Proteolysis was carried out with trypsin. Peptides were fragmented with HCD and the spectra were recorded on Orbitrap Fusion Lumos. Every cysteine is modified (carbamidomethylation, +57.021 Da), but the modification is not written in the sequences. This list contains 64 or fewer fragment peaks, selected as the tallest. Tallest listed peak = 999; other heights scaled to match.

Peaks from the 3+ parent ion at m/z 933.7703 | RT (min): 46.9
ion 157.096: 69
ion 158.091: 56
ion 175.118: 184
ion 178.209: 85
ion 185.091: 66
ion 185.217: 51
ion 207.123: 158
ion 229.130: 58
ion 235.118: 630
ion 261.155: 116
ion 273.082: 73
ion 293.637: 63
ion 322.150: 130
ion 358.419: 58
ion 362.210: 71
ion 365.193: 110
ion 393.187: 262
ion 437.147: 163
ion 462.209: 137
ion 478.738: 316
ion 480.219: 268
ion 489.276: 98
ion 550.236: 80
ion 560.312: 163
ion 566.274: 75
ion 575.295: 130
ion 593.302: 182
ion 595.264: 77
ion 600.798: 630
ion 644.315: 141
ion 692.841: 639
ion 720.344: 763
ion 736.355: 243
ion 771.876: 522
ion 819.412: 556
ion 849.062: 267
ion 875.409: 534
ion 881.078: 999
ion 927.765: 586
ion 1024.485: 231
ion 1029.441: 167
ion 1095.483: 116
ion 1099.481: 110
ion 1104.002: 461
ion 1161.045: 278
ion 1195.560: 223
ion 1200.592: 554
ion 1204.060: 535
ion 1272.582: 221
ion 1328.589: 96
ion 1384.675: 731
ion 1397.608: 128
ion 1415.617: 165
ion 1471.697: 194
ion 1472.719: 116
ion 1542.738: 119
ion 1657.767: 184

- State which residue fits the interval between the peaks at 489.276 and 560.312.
  The gap equals 71.036 and corresponds to alanine (A), which has a residue mass of 71.037.

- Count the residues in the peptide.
  26 residues long.

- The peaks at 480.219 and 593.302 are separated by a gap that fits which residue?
  Gap 113.083: leucine or isoleucine (L/I), residue mass 113.084.

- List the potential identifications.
  ASPHSLCEFIDASPSPFHVCATAAAR
Certainty: 99%
Not ruled out: none

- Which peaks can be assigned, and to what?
    157.096 internal SP-CO
  158.091 y1-NH3+
  175.118 y1+
  185.091 internal SP
  207.123 internal PH-CO
  229.130 y2-NH3+
  235.118 internal PH
  322.150 internal SPH
  365.193 a4+
  393.187 b4+
  437.147 internal CEF
  462.209 b5-H2O+
  478.738 y9++
  480.219 b5+
  489.276 y5+
  560.312 y6+
  566.274 internal PSPFH
  575.295 b6-H2O+
  593.302 b6+
  595.264 internal PHSLC
  600.798 y11++
  644.315 y12++
  692.841 y13++
  720.344 y7+
  736.355 y14++
  771.876 y15++
  819.412 y8+
  881.078 y24+++
  927.765 p-H2O+++
  1029.441 b9+
  1095.483 y20-NH3++
  1104.002 y20++
  1200.592 y11+
  1204.060 y22++
  1272.582 y23++
  1328.589 b12+
  1384.675 y13+
  1397.608 b13-H2O+
  1415.617 b13+
  1471.697 y14+
  1542.738 y15+
  1657.767 y16+